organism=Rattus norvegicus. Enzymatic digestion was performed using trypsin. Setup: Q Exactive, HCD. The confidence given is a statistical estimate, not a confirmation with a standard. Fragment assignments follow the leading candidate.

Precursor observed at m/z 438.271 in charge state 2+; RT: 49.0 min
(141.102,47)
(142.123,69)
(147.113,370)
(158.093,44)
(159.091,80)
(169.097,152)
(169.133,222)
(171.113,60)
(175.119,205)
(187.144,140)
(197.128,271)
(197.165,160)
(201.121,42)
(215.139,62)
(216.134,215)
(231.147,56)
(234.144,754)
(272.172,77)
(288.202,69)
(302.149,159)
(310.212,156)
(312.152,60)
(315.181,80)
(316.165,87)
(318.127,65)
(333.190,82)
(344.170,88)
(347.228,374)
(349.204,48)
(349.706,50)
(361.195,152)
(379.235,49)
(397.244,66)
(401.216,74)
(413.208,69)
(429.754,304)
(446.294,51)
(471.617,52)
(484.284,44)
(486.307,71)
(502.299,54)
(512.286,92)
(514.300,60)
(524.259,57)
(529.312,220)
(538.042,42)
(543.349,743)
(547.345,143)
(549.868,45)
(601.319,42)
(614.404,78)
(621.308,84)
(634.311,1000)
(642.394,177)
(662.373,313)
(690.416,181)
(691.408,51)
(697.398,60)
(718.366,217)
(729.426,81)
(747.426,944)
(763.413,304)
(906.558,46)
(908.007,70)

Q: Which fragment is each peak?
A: 147.113 -> y1; 169.097 -> b2-17; 169.133 -> internal PV-28; 197.128 -> internal PV; 201.121 -> internal LS; 215.139 -> y4-17^2; 216.134 -> y2-18; 234.144 -> y2; 302.149 -> internal GFP; 310.212 -> internal PVL; 315.181 -> b3-18; 316.165 -> b3-17; 333.190 -> b3; 347.228 -> y3; 397.244 -> internal PVLS; 401.216 -> internal GFPV; 429.754 -> p-17^2; 446.294 -> y4; 512.286 -> b5-17; 529.312 -> b5; 543.349 -> y5; 614.404 -> a6; 642.394 -> b6; 690.416 -> y6; 729.426 -> b7; 747.426 -> y7

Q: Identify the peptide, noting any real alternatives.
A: KGFPVLSK (confident, 99%)

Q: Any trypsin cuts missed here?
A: It contains 1, located after K1.

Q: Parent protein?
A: Protein arginine N-methyltransferase 5 (Prmt5, A6KGU5), residues 241 to 248 (other genes whose proteins hold it: 1).